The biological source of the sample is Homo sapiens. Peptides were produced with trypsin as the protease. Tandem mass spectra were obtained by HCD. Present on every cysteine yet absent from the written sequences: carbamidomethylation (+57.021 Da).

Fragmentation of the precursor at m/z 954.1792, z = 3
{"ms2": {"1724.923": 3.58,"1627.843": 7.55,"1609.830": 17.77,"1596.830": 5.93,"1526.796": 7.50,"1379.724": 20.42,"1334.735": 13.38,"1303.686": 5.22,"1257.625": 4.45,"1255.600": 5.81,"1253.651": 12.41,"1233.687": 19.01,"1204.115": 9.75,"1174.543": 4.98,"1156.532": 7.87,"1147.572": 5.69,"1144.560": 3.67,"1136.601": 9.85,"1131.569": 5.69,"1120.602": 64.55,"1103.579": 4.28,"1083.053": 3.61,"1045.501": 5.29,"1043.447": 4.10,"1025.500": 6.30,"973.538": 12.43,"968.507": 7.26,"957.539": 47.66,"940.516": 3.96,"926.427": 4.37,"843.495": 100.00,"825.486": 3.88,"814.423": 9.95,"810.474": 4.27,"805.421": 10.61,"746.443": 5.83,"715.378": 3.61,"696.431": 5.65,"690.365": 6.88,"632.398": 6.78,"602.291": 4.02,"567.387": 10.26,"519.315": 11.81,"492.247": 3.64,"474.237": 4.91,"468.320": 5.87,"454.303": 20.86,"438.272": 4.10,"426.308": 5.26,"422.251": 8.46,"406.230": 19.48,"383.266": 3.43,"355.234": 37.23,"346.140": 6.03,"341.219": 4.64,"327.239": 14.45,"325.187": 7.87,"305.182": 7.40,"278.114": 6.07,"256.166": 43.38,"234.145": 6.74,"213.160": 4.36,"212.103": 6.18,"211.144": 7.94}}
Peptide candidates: {"AALVVLENYYKDFTIYNPNLLTASK": 0.99}
Modified residues: none; Molecular formula: C134H206N30O39; Calculated mass: 2859.5058 Da; Explained intensity: 87%; Protein: Vang-like protein 1 (VANGL1, Q8TAA9); Observed mass: 2859.516 Da
Annotation:
- 212.103: int NP
- 213.160: int LV
- 234.145: y2
- 256.166: b3
- 278.114: int NY
- 305.182: y3
- 325.187: int PNL
- 327.239: a4
- 341.219: int NLL
- 355.234: b4
- 383.266: int ALVV
- 406.230: y4
- 422.251: y8^2
- 426.308: a5
- 438.272: int PNLL
- 454.303: b5
- 492.247: int KDFT
- 519.315: y5
- 567.387: b6
- 632.398: y6
- 690.365: b12^2
- 696.431: b7
- 746.443: y7
- 805.421: b14-18^2
- 810.474: b8
- 814.423: b14^2
- 825.486: y8-18
- 843.495: y8
- 940.516: y9-17
- 957.539: y9
- 973.538: b9
- 1083.053: y18^2
- 1103.579: y10-17
- 1120.602: y10
- 1136.601: b10
- 1147.572: y19^2
- 1204.115: y20^2
- 1233.687: y11
- 1253.651: y21^2
- 1334.735: y12
- 1379.724: b12
- 1526.796: b13
- 1596.830: y14
- 1609.830: b14-18
- 1627.843: b14
- 1724.923: y15